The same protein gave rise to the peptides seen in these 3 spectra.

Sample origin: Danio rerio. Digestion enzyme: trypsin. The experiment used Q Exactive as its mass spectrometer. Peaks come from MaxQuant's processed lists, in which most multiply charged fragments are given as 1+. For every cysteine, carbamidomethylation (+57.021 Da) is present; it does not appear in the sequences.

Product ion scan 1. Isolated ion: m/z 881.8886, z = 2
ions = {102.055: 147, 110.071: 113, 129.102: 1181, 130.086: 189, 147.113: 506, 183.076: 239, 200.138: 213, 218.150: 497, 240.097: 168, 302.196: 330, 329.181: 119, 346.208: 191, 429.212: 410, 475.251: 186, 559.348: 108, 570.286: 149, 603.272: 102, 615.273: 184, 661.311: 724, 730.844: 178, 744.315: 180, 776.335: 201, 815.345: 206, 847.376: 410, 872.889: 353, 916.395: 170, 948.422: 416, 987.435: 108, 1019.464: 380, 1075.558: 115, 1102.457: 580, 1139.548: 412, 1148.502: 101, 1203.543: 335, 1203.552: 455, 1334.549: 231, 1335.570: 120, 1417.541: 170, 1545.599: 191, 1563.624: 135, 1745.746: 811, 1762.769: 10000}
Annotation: 147.113 y1 +K, 218.150 y2 +A, 346.208 y3 +Q, 475.251 y4 +E, 661.311 y6 +GE, 776.335 y7 +D, 847.376 y8 +A, 948.422 y9 +T, 1019.464 y10 +A, 1148.502 y11 +E, 1334.549 y13 +GE, 1563.624 y16 +GGD, 200.138 b2 +KA, 429.212 b5 +GGD, 615.273 b7 +GE, 744.315 b8 +E, 815.345 b9 +A, 916.395 b10 +T, 987.435 b11 +A, 1102.457 b12 +D, 129.102 y1-H2O, 130.086 y1-NH3, 329.181 y3-NH3, 872.889 prec-H2O++, 1762.769 prec, 102.055 immonium E
Candidates: {"KAGGDGEEATADGEEQAK": 0.99}

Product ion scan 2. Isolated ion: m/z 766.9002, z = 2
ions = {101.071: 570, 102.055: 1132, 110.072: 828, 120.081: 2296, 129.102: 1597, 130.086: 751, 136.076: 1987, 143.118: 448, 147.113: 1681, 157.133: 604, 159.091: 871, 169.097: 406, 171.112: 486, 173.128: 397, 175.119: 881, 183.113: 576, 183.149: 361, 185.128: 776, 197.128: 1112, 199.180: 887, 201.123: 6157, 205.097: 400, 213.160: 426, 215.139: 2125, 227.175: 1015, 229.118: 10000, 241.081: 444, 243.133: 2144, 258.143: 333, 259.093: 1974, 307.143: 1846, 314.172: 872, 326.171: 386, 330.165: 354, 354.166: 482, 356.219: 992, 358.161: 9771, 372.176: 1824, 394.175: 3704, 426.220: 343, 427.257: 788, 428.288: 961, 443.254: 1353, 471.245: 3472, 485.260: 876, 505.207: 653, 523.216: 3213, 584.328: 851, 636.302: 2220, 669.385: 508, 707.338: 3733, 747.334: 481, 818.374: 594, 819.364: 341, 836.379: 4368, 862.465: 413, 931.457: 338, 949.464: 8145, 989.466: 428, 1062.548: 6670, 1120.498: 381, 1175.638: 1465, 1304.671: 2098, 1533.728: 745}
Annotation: 147.113 y1 +K, 307.143 y2 +C, 394.175 y3 +S, 523.216 y4 +E, 636.302 y5 +I, 707.338 y6 +A, 836.379 y7 +E, 949.464 y8 +L, 1062.548 y9 +I, 1175.638 y10 +I, 1304.671 y11 +E, 229.118 b2 +VE, 358.161 b3 +E, 471.245 b4 +I, 584.328 b5 +I, 129.102 y1-H2O, 130.086 y1-NH3, 505.207 y4-H2O, 818.374 y7-H2O, 931.457 y8-H2O, 201.123 a2, 330.165 a3, 157.133 internal AI-CO, 185.128 internal AI, 199.180 internal II-CO, 215.139 internal EI-CO, 227.175 internal II, 241.081 internal EE-H2O, 243.133 internal EI, 259.093 internal EE, 314.172 internal LEA, 354.166 internal EEI-H2O, 356.219 internal EII, 372.176 internal EEI, 427.257 internal ILEA, 485.260 internal EEII, 102.055 immonium E
Candidates: {"VEEIILEAIESCK": 0.99}

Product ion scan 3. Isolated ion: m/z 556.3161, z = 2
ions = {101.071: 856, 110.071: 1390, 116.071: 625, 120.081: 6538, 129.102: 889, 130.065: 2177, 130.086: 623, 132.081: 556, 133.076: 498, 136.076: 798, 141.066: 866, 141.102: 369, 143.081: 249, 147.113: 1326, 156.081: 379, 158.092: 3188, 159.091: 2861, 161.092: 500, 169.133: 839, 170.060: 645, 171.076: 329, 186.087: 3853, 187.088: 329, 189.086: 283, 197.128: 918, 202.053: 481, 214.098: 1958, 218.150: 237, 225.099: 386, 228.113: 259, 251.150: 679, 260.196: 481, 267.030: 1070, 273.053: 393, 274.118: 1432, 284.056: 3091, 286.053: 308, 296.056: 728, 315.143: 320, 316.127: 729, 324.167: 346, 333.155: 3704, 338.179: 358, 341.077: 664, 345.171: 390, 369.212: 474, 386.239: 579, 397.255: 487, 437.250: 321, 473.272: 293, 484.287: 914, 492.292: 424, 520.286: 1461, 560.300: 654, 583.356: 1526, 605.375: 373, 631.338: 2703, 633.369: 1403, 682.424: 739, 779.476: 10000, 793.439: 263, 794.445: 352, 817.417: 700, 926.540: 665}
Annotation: 147.113 y1 +K, 260.196 y2 +L, 397.255 y3 +H, 484.287 y4 +S, 583.356 y5 +V, 682.424 y6 +V, 779.476 y7 +P, 926.540 y8 +F, 186.087 b2 +NA, 333.155 b3 +F, 129.102 y1-H2O, 130.086 y1-NH3, 315.143 b3-H2O, 316.127 b3-NH3, 158.092 a2, 169.133 internal PV-CO, 197.128 internal PV, 225.099 internal SH, 251.150 internal HL, 324.167 internal VSH, 338.179 internal SHL, 437.250 internal VSHL, 520.286 internal PVVSH, 633.369 internal PVVSHL, 110.071 immonium H, 120.081 immonium F
Candidates: {"NAFPVVSHLK": 0.99}

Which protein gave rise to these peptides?
Heterochromatin protein 1-binding protein 3 (hp1bp3, A0A8M1NV21).

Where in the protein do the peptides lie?
KAGGDGEEATADGEEQAK (53-70), VEEIILEAIESCK (138-150), NAFPVVSHLK (343-352).

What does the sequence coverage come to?
7% coverage, from 41 of 549 residues.